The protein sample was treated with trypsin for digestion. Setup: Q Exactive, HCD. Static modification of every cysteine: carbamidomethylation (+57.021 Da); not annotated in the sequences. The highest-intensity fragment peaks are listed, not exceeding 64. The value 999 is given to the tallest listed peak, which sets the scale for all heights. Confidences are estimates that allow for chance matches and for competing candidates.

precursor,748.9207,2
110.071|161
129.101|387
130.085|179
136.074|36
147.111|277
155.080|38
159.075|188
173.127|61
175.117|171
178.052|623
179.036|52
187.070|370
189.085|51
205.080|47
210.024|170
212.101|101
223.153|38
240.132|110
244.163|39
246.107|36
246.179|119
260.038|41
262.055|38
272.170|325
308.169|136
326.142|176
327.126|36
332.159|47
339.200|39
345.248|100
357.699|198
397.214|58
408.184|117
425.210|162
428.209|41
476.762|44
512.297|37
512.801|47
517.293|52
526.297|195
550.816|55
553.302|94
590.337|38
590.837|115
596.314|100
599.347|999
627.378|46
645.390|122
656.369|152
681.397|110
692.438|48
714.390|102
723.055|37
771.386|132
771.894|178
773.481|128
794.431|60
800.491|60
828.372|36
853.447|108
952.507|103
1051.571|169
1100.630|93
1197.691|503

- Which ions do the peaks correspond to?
  129.101 = y1-H2O+, 130.085 = y1-NH3+, 147.111 = y1+, 159.075 = a2+, 187.070 = b2+, 212.101 = internal-PGG, 246.179 = y2+, 326.142 = internal-PGGN, 339.200 = internal-AIPG, 345.248 = y3+, 425.210 = internal-PGGNV, 517.293 = y5+, 550.816 = y11++, 553.302 = internal-PGGNVK, 590.337 = y12-H2O++, 590.837 = y12-NH3++, 599.347 = y12++, 627.378 = y6-H2O+, 645.390 = y6+, 773.481 = y7+, 1100.630 = y11+, 1197.691 = y12+

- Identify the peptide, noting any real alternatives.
  - DAIPGGNVKKGDVVK (confident)

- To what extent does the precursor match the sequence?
  Error in ppm: -6.0 (calculated m/z 748.9252).

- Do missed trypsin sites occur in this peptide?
  2 skipped, after K9 and K10.

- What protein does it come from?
  Large ribosomal subunit protein uL14 (rplN, Q9L0D0), residues 45 to 59.